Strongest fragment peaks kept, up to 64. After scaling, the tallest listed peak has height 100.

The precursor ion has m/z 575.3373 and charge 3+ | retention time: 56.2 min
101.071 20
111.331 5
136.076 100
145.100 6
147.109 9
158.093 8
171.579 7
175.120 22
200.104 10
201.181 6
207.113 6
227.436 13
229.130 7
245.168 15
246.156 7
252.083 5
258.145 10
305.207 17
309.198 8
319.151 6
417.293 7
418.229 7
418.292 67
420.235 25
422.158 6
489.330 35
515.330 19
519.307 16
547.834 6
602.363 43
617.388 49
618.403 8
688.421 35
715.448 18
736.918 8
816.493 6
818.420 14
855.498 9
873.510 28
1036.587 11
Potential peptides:
* [iTRAQ8plex]-LAQAYGTLSGLVAR	99%
Monoisotopic mass: 1722.9935 Da
Precursor mass error: -2.0 ppm
Share of listed intensity explained: 72%
Backbone bonds with an ion: 11 of 13
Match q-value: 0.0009
Observed mass: 1722.990 Da
Residues whose order the peaks leave open: G10-V12
Assignments:
175.120	y1
246.156	y2
515.330	y5
602.363	y6
715.448	y7
816.493	y8
873.510	y9
1036.587	y10
418.292	b1
489.330	b2
617.388	b3
688.421	b4
158.093	y1-NH3
229.130	y2-NH3
855.498	y9-H2O
200.104	int. AQ
258.145	int. LSG
101.071	imm(Q)
136.076	imm(Y)

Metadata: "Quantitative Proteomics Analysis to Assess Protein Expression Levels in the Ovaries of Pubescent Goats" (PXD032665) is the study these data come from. Sample source (organism): Capra hircus. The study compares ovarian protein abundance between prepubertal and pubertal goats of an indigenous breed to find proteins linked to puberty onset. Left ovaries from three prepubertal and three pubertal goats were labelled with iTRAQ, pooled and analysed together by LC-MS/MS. The sample: strain: Anhui white goat; material: ovary; itraq mix: prepubertal and pubertal ovaries. The proteins were cleaved with trypsin. Measurements were performed with Q Exactive HF as the instrument.